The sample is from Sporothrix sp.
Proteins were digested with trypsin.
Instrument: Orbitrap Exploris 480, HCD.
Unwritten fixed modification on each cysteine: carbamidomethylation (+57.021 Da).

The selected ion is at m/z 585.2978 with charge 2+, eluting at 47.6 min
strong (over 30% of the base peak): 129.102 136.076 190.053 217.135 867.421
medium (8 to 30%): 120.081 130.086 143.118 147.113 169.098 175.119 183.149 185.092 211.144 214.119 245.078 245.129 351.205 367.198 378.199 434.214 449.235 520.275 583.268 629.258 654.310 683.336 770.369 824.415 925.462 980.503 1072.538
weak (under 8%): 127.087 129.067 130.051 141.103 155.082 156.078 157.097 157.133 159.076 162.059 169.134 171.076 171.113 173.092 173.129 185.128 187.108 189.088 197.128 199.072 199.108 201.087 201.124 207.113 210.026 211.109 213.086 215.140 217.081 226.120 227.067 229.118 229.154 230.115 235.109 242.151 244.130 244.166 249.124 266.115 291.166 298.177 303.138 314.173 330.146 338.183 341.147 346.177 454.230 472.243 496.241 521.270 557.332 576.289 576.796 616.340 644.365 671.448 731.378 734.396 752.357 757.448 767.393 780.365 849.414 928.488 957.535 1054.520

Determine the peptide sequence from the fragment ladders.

The precursor ion (m/z 585.2978, charge 2+) has a neutral mass of 1168.581 Da.

Start at 19.018 (water plus a proton) and follow the y series from the C-terminus:
y1 147.113: +128.095 = K
y3 367.198: +220.085 = perhaps G + Y (order unknown)
y4 496.241: +129.043 = E
y5 583.268: +87.027 = S
y6 654.310: +71.042 = A
y7 767.393: +113.083 = L/I
y8 824.415: +57.022 = G
y9 925.462: +101.047 = T
y10 1072.538: +147.076 = F
Between the last y ion and the whole peptide (MH+): 97.05 = P

Here is the b series, read from the N-terminus and starting from a proton (1.007):
b2 245.129: +244.122 = perhaps F + P, or L/I + M (order unknown)
b3 346.177: +101.048 = T

The steps fix PFTGLASE(220.085 Da)K, where a mass stands for residues that they leave open. Each L may be isoleucine.

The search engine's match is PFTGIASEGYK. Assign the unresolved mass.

GY weighs 220.085, for the gap of 220.085.
Whole peptide: calculated 1168.576 Da, measured 1168.581.

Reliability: 99%
Explained peaks:
mz,ion
217.14,a2
129.10,y1-H2O
136.08,imm. Y
925.46,y9
120.08,imm. F
147.11,y1
245.13,b2
1072.54,y10
824.42,y8
654.31,y6
130.09,y1-NH3
583.27,y5
367.20,y3
576.80,prec-H2O 2+ isotope
454.23,y9-H2O 2+
576.29,prec-H2O 2+
242.15,internal-GIA
346.18,b3
496.24,y4
1054.52,y10-H2O
767.39,y7